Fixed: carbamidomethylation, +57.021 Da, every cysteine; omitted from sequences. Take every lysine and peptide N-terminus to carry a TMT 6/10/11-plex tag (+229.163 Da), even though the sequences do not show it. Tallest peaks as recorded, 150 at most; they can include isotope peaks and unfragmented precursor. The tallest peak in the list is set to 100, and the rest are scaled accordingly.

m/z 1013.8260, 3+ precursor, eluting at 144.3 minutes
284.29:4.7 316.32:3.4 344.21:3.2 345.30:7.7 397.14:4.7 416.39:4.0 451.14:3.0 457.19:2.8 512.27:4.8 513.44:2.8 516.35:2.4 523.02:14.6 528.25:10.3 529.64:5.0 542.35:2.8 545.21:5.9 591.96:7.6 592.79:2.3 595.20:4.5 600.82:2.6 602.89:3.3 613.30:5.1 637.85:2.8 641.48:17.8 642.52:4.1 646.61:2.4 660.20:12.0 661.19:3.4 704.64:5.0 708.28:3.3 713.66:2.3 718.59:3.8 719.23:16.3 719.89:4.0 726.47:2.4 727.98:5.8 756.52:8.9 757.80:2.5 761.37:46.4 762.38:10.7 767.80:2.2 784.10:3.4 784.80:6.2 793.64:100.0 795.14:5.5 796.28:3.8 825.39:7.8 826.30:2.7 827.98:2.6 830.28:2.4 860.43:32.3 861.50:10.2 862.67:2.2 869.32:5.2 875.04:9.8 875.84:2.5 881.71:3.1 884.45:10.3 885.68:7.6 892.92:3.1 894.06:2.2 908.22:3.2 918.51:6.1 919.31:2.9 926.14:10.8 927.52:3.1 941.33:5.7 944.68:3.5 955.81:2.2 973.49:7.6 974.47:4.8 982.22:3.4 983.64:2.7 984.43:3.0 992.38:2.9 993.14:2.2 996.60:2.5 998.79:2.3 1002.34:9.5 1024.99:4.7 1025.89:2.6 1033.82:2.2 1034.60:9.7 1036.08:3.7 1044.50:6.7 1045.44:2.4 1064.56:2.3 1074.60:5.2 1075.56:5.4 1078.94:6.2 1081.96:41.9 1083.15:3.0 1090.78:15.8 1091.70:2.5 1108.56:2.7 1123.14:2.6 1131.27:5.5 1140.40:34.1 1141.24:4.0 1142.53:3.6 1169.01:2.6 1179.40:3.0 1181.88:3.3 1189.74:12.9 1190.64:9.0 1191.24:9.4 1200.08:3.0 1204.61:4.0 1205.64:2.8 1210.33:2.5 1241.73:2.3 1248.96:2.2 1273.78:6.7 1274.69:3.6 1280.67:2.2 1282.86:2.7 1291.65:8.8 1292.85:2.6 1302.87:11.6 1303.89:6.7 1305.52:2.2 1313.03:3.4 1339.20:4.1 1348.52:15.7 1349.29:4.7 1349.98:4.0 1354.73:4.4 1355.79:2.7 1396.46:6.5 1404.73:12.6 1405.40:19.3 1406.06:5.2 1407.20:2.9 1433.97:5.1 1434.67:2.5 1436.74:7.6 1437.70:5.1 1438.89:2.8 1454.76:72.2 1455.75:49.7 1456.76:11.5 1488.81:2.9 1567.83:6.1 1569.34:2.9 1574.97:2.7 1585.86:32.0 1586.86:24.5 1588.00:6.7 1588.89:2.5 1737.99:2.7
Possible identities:
1) NLALDQCCSYPGELDTLVTDEALGR 99%
Chemical formula: C125[13C]4H208N33[15N]O46S2 | Share of listed intensity explained: 60% | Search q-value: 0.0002 | From protein: Uncharacterized protein (PAPYR_6597, A0ABQ8UKG7) | Species: Paratrimastix pyriformis | Neutral mass: 3038.456 Da | Residues the ladder does not order: L2-L4, G12-E13, D20-E21, G24-R25
Marked peaks: 344.21 b1+; 345.30 y3+; 416.39 y4+; 523.02 b7++; 528.25 b3+ or y5-NH3+; 641.48 b4+; 642.52 b4+ isotope; 660.20 y6+; 661.19 y6+ isotope; 756.52 b5+; 761.37 y7+; 762.38 y7+ isotope; 793.64 y15++; 860.43 y8+; 861.50 y8+ isotope; 875.04 y16++; 884.45 b6+; 926.14 b14++; 973.49 y9+; 974.47 y9+ isotope; 1044.50 b7+; 1045.44 b7+ isotope; 1074.60 y10+; 1081.96 b17-H2O++; 1090.78 b17++; 1140.40 b18++; 1189.74 y11+; 1204.61 b8+; 1205.64 b8+ isotope; 1291.65 b9+; 1292.85 b9+ isotope; 1302.87 y12+; 1303.89 y12+ isotope; 1348.52 y24++ or b22++; 1404.73 b23++; 1454.76 b10+; 1455.75 b10+ isotope; 1488.81 y14+; 1585.86 y15+; 1586.86 y15+ isotope

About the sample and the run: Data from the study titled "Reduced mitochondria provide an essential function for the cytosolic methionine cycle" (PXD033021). This one is from Paratrimastix pyriformis. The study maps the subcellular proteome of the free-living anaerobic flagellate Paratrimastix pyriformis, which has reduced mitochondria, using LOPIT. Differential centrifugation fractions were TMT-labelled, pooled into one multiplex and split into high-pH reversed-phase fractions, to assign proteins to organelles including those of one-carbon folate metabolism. Sample conditions: material: cells; tmt channels: differential centrifugation subcellular fractions (LOPIT). The sample was digested using trypsin. Spectra from Orbitrap Fusion, fragmentation method CID. Expect fragment mass errors of up to 0.5 m/z.